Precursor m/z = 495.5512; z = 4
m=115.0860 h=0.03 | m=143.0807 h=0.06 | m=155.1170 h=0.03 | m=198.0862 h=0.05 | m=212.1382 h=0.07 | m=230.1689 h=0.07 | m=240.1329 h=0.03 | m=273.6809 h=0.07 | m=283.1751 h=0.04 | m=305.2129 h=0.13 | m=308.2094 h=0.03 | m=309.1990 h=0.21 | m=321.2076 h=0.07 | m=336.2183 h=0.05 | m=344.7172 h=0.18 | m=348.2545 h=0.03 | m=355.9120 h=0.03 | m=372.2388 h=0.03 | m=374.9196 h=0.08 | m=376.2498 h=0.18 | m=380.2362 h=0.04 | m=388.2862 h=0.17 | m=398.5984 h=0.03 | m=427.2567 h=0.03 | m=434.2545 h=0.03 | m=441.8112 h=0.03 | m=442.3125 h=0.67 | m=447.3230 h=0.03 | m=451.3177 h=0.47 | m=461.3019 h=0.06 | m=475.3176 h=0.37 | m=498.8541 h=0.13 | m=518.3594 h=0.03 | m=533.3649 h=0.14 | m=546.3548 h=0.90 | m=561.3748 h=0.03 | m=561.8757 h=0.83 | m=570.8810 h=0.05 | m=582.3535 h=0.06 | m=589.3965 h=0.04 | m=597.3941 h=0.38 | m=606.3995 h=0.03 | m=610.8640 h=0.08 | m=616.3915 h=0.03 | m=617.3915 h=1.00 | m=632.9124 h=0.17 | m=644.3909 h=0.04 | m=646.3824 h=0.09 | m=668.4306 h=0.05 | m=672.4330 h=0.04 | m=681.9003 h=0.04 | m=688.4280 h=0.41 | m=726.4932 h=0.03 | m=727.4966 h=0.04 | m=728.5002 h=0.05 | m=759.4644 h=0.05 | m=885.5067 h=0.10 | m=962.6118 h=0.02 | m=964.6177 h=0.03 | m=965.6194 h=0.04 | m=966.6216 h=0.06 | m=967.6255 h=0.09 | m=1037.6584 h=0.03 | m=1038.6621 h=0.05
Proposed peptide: [TMTpro]-AVAAAAGS[Phospho]LK[TMTpro]K[TMTpro], 0.99
PTMs: a TMTpro tag on the N-terminus, phosphorylation on S8, a TMTpro tag on K10 and a TMTpro tag on K11; Theoretical neutral mass: 1978.1798 Da; Precursor error: -2.1 ppm; Matched intensity: 75%; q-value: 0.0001; Observed mass: 1978.176 Da; Stretches of unproven order: none
What each peak is: 451.3177 y1, 442.3125 y2(2+), 498.8541 y3(2+), 582.3535 y4(2+), 610.8640 y5(2+), 646.3824 y6(2+), 681.9003 y7(2+), 376.2498 b1, 475.3176 b2, 546.3548 b3, 617.3915 b4, 688.4280 b5, 759.4644 b6, 533.3649 y4-H3PO4(2+), 561.8757 y5-H3PO4(2+), 597.3941 y6-H3PO4(2+), 632.9124 y7-H3PO4(2+), 668.4306 y8-H3PO4(2+), 885.5067 b8-H3PO4, 348.2545 a1, 447.3230 a2, 518.3594 a3, 589.3965 a4, 115.0860 int AA-CO, 143.0807 int AA, 305.2129 whole tag

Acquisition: Recorded for this sample: fraction: 7. Protein digestion was performed with trypsin. Fragmentation was carried out by HCD.